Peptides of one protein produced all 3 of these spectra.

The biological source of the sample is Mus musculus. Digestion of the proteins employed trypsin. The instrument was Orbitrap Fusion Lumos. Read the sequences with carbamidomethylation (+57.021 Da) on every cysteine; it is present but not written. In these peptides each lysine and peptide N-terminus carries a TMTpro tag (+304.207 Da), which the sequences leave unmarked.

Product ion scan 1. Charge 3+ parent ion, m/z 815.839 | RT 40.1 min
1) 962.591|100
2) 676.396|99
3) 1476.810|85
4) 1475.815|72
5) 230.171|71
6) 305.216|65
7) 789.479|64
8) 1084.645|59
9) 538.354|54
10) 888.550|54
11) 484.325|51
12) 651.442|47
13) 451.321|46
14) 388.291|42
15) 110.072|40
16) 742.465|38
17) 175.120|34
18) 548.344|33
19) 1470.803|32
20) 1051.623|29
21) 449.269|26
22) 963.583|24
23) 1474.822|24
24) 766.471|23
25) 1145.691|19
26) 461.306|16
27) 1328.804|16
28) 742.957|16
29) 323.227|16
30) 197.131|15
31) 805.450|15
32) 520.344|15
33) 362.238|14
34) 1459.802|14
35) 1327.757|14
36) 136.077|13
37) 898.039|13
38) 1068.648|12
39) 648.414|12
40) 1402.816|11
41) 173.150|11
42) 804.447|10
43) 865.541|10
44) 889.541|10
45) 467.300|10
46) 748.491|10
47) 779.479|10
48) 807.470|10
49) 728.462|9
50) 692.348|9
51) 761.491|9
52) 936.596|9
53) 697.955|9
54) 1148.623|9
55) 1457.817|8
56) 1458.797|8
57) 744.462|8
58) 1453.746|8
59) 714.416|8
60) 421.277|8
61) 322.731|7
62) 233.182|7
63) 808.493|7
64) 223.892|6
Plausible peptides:
  GSVQIVYKPVDLSK (confidence 99%)
Marked peaks: 451.321 y1, 538.354 y2, 651.442 y3, 766.471 y4, 865.541 y5, 962.591 y6, 697.955 y7^2, 779.479 y8^2, 362.238 b1, 449.269 b2, 548.344 b3, 676.396 b4, 789.479 b5, 888.550 b6, 1051.623 b7, 742.465 b8^2, 898.039 b11^2, 889.541 b11-NH3^2, 421.277 a2, 520.344 a3, 761.491 a5, 197.131 internal PV, 744.462 internal KPVD, 136.077 immonium Y, 305.216 cleaved tag
Apparently also in the isolation window: GADSGLLTEPVIR/2 at m/z 816.47, with 175.120 y1, 484.325 y4, 714.416 y6, 1084.645 y10, 1148.623 b9

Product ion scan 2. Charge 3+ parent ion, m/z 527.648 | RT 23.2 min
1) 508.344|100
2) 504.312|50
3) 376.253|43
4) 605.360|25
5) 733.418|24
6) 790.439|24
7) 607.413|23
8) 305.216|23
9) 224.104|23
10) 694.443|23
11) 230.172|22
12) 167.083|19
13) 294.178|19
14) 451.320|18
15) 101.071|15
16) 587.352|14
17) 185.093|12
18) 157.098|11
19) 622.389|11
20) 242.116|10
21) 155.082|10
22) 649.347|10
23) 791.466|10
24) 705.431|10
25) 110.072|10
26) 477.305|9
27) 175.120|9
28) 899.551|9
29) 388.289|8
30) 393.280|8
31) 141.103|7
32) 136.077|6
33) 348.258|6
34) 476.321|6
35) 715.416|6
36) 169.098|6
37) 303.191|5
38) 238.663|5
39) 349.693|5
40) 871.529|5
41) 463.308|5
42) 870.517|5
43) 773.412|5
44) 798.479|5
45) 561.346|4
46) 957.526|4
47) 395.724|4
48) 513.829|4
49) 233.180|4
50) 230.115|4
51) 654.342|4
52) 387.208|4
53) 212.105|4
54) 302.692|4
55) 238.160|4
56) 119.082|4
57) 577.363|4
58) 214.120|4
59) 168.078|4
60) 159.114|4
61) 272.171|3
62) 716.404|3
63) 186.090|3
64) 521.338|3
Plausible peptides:
  AQTQGPSVGK (confidence 99%)
Marked peaks: 451.320 y1, 508.344 y2, 607.413 y3, 694.443 y4, 376.253 b1, 504.312 b2, 605.360 b3, 733.418 b4, 790.439 b5, 587.352 b3-H2O, 773.412 b5-NH3, 348.258 a1, 476.321 a2, 577.363 a3, 155.082 internal GP, 157.098 internal VG, 167.083 internal PS-H2O, 185.093 internal PS, 212.105 internal QT-H2O, 224.104 internal GPS-H2O, 230.115 internal QT, 242.116 internal GPS, 101.071 immonium Q, 305.216 cleaved tag

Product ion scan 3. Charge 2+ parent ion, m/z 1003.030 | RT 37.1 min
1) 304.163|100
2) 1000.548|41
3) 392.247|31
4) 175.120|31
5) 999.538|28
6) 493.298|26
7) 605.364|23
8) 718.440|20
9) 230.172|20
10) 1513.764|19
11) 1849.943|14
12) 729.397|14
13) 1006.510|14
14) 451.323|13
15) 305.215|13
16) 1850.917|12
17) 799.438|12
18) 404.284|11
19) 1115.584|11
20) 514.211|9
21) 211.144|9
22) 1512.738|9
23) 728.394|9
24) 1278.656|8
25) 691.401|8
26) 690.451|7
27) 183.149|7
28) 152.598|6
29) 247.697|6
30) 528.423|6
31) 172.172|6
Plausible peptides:
  STPTAEDVTAPLVDER (confidence 99%)
Marked peaks: 175.120 y1, 304.163 y2, 728.394 y6, 799.438 y7, 999.538 y9, 1512.738 y14, 392.247 b1, 493.298 b2, 691.401 b4, 1006.510 b7, 183.149 internal PL-CO, 211.144 internal PL, 305.215 cleaved tag

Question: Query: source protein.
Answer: Microtubule-associated protein tau (Mapt, P10637).

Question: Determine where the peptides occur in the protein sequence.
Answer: STPTAEDVTAPLVDER (57-72), AQTQGPSVGK (310-319), GSVQIVYKPVDLSK (596-609).

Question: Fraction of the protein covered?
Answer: 40 of 733 residues; coverage 5%.